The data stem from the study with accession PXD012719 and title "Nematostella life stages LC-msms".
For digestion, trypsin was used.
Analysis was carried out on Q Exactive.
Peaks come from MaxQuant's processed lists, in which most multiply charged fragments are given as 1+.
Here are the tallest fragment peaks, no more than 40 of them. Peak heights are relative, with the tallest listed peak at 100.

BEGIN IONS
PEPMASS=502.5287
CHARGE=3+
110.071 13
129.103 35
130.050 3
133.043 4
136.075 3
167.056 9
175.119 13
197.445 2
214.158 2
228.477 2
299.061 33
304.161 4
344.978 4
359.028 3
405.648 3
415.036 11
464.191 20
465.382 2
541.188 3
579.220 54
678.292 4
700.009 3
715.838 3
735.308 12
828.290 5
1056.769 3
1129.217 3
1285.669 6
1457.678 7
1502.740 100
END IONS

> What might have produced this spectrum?
C(+57.02)QHDTEGVDC(+57.02)ER [very high, 99%]

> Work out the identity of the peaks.
175.119 = y1; 304.161 = y2; 464.191 = y3; 579.220 = y4; 678.292 = y5; 735.308 = y6; 541.188 = b4; 828.290 = b7; 405.648 = b7-H2O^2; 133.043 = a1; 110.071 = imm(H)

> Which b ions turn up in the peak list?
b4 and b7.